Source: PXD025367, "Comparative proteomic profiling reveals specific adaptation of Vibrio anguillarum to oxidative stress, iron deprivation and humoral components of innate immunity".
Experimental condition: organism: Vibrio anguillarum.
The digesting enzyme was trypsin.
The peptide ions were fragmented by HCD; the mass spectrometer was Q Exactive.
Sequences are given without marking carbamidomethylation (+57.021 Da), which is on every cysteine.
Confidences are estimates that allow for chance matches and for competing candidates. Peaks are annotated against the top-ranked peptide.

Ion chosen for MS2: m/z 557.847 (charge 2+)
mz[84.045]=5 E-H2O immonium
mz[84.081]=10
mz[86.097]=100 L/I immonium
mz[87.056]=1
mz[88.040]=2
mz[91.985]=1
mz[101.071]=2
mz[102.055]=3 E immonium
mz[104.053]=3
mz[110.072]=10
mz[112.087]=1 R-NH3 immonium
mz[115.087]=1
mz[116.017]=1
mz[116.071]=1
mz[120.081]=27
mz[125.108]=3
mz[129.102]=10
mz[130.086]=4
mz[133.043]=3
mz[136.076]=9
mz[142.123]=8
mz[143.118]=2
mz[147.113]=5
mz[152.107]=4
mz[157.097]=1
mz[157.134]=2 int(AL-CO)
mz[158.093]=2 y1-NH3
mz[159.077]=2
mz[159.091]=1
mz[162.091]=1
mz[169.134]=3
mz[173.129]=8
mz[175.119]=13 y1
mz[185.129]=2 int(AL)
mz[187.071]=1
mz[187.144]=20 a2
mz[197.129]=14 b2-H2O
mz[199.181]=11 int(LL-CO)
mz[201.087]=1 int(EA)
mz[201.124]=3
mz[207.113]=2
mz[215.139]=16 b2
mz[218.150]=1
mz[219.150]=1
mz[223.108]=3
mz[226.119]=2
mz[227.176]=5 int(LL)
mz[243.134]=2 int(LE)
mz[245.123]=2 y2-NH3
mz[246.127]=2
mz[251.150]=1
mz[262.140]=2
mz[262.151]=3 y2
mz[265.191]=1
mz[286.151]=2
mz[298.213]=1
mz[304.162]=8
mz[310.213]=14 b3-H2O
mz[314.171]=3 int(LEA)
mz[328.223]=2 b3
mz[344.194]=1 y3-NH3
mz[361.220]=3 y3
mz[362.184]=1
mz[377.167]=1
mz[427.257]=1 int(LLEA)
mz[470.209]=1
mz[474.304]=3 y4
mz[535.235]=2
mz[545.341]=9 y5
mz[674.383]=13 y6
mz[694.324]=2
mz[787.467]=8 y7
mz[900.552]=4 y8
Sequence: LTLLEALVSR [99%]
Mods: none; Theoretical neutral mass: 1113.6758 Da; Matched intensity: 62%; Residues the ladder does not order: L1-T2